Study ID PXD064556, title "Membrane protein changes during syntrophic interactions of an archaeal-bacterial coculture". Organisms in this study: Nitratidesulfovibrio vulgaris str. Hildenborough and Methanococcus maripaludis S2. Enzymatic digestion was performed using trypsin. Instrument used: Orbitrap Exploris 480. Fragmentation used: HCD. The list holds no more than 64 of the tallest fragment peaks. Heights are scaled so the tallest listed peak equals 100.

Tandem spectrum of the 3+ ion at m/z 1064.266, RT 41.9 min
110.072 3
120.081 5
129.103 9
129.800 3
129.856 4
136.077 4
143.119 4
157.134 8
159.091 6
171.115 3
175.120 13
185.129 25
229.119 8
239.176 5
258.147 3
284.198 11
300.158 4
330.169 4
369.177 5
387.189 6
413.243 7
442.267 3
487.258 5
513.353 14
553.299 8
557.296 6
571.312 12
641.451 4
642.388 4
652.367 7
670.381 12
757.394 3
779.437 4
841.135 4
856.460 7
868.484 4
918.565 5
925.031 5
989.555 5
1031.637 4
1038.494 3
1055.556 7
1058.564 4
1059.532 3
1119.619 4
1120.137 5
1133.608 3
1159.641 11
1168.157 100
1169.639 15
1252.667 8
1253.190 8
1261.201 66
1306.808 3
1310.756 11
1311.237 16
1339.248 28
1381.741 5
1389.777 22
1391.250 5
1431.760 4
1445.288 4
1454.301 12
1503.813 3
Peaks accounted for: {"120.081": "imm. F", "136.077": "imm. Y", "143.119": "internal AV-CO", "157.134": "a2", "159.091": "imm. W", "171.115": "internal AV", "175.120": "y1", "185.129": "b2", "229.119": "internal VE", "258.147": "internal TGV", "284.198": "b3", "300.158": "internal AVE", "330.169": "internal VET", "387.189": "internal VETG", "413.243": "b4", "487.258": "internal PLFE", "513.353": "y4", "553.299": "b6-H2O", "571.312": "b6", "641.451": "y5", "642.388": "a7", "652.367": "b7-H2O", "670.381": "b7", "856.460": "b8", "868.484": "y14²⁺", "918.565": "y7", "925.031": "y15²⁺", "989.555": "y16²⁺", "1031.637": "y8", "1058.564": "precursor-NH3³⁺", "1119.619": "y18²⁺", "1159.641": "y19-NH3²⁺", "1168.157": "y19²⁺", "1252.667": "y20-NH3²⁺", "1261.201": "y20²⁺", "1306.808": "y10", "1339.248": "y22²⁺", "1389.777": "y23²⁺", "1445.288": "y24-H2O²⁺", "1454.301": "y24²⁺", "1503.813": "y25²⁺"}
Proposed sequence: LAVETGVWPLFEIENGEFKLNYKPLKR - strong, 90%
Elemental formula: C151H232N36O40 | Share of listed intensity explained: 78% | Cleavages seen: 17 of 26 | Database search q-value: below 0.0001 | Protein: Pyruvate oxidoreductase (Synthase) subunit beta (porB, Q6LX48) | Protein positions: 235-261 | Taxon: Methanococcus maripaludis | Neutral mass: 3189.776 Da